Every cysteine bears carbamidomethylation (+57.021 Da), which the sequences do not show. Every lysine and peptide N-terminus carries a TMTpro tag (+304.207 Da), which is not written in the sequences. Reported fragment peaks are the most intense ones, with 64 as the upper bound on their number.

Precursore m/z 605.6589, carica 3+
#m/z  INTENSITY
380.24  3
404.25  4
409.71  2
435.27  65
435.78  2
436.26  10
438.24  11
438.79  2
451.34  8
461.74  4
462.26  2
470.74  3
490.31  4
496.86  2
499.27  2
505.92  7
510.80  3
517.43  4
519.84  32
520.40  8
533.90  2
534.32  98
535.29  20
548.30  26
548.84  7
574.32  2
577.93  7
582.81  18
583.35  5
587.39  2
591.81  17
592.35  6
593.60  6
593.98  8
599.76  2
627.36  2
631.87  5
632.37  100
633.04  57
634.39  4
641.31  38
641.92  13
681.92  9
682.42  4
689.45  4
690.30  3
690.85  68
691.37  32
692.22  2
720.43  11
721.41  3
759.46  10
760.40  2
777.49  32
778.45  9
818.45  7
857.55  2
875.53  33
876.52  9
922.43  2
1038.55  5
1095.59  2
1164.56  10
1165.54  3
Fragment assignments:
| m/z | ion |
|---|---|
| 435.27 | y3 +PYR |
| 534.32 | y4 +V |
| 720.43 | y6 +SV |
| 777.49 | y7 +G |
| 470.74 | y8²⁺ +Y |
| 404.25 | b1 +V |
| 517.43 | b2 +I |
| 574.32 | b3 +G |
| 689.45 | b4 +D |
| 818.45 | b5 +E |
| 875.53 | b6 +G |
| 438.24 | b6²⁺ |
| 1038.55 | b7 +Y |
| 519.84 | b7²⁺ |
| 1095.59 | b8 +G |
| 548.30 | b8²⁺ |
| 591.81 | b9²⁺ +S |
| 641.31 | b10²⁺ +V |
| 690.85 | b11²⁺ +V |
| 759.46 | y7-H2O |
| 510.80 | b7-H2O²⁺ |
| 1164.56 | b9-H2O |
| 582.81 | b9-H2O²⁺ |
| 632.37 | b10-H2O²⁺ |
| 681.92 | b11-H2O²⁺ |
| 535.29 | y4 isotope |
| 721.41 | y6 isotope |
| 778.45 | y7 isotope |
| 876.52 | b6 isotope |
| 1165.54 | b9-H2O isotope |
Top hit: VIGDEGYGSVVPYR - 99%
Modifications: only the fixed ones
Monoisotopic mass: 1813.9535 Da
Mass error: +0.8 ppm
Matched intensity: 74%
Bonds covered: 11 of 13
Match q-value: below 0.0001
Protein: Oxidoreductase (KY5_6677, A0A291QJS7)
Position in protein: 215-228
Organism: Streptomyces formicae
Residues whose order the peaks leave open: P12-R14

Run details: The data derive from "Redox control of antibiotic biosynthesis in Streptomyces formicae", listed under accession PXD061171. The sample was sourced from Streptomyces formicae. Sample conditions: material: whole-cell biomass; medium: SFM agar; time: 5 days growth. enzyme=trypsin. The measurements used Orbitrap Eclipse as the mass spectrometer and CID for fragmentation. The fragment scans are low resolution (about ±0.5 m/z).